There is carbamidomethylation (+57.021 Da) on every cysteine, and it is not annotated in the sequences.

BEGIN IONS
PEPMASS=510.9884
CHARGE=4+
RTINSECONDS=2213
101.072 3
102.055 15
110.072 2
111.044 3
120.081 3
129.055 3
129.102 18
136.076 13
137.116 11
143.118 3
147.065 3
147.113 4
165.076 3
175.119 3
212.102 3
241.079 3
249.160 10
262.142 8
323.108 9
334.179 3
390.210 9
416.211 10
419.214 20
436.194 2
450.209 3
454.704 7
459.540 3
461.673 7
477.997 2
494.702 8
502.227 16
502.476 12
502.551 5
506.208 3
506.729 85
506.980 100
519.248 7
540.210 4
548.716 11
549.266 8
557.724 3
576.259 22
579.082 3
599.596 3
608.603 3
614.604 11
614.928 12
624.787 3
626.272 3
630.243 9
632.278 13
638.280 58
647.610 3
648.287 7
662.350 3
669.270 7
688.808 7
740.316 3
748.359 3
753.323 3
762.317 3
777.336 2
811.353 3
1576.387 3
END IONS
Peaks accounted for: imm. Q 101.072, imm. E 102.055, imm. Y 136.076, y1+ 175.119, y3+ 390.210, y4-NH3+ 502.227, precursor-NH3++++ 506.729, precursor-NH3++++ 13C 506.980, y4+ 519.248, y13+++ 576.259, y14+++ 614.604, y15+++ 638.280, y5+ 648.287, b11-NH3++ 688.808, b12-NH3++ 753.323, y6+ 777.336
Peptide candidates:
  KADRESRYEEEEEQSR | near certain, 99%
Modified residues: none; Calculated mass: 2039.9144 Da; Mass error: +4.9 ppm; Share of listed intensity explained: 57%; Protein match: FACT complex subunit SPT16 (SUPT16H, Q9Y5B9); Location: 999-1014

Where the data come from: Source species: Homo sapiens. Sample conditions: material: prostate tissue, FFPE radical prostatectomy; extract: whole cell protein extract, FASP digest; method: super-SILAC spike-in, SAX fractionation, Q Exactive. For digestion, trypsin was used. Note that fragmentation was by HCD.